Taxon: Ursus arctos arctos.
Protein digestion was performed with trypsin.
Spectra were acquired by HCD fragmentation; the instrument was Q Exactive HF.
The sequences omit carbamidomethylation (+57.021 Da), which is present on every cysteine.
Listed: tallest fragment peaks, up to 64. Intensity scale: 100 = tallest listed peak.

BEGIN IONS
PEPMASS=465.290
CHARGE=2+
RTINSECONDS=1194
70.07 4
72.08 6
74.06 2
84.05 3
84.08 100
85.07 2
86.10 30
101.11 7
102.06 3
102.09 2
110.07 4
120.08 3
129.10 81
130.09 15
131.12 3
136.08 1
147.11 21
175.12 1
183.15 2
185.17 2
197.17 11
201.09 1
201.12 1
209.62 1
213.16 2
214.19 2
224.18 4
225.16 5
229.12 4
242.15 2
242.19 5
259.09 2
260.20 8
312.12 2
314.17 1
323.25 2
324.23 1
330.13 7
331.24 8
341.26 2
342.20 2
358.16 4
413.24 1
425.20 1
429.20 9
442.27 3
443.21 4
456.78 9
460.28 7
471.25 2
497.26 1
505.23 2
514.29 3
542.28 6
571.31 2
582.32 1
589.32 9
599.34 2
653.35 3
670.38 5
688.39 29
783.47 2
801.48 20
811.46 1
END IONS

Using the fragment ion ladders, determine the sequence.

Precursor m/z 465.290, charge 2+, neutral mass 928.565 Da.

y ladder, starting at 19.018 for water plus a proton, read from the C-terminus:
y1 147.11: +128.09 = K
y2 260.20: +113.09 = L/I
y3 331.24: +71.04 = A
y4 460.28: +129.04 = E
y5 589.32: +129.04 = E
y6 688.39: +99.07 = V
y7 801.48: +113.09 = L/I
Step from the final y ion to the whole peptide (MH+): 128.09 = K

From the N-terminus, the b series, with one proton (1.007) as its origin:
b2 242.19: +241.18 = possibly K + L/I (order not shown)
b3 341.26: +99.07 = V
b5 599.34: +258.08 = perhaps E + E
b6 670.38: +71.04 = A
b7 783.47: +113.09 = L/I
From the last b ion to the whole peptide (MH+ - H2O): 128.09 = K

Matched to KLVEEALK, 928.559 Da calc. The steps do not tell L from I, so the letters chosen there are not shown by the ladders.

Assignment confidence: high, 99%
What each peak is: 147.11 is y1; 260.20 is y2; 331.24 is y3; 460.28 is y4; 589.32 is y5; 688.39 is y6; 801.48 is y7; 242.19 is b2; 341.26 is b3; 599.34 is b5; 670.38 is b6; 783.47 is b7; 129.10 is y1-H2O; 130.09 is y1-NH3; 442.27 is y4-H2O; 571.31 is y5-H2O; 224.18 is b2-H2O; 225.16 is b2-NH3; 323.25 is b3-H2O; 324.23 is b3-NH3; 582.32 is b5-NH3; 653.35 is b6-NH3; 101.11 is a1; 214.19 is a2; 456.78 is parent-NH3^2; 185.17 is int. LV-CO; 201.09 is int. EA; 201.12 is int. VE-CO; 213.16 is int. LV; 229.12 is int. VE; 259.09 is int. EE; 312.12 is int. EEA-H2O; 314.17 is int. EAL; 330.13 is int. EEA; 342.20 is int. LVE; 358.16 is int. VEE; 429.20 is int. VEEA; 443.21 is int. EEAL; 471.25 is int. LVEE; 72.08 is imm V; 84.05 is imm E-H2O; 84.08 is imm K-NH3; 86.10 is imm L/I; 102.06 is imm E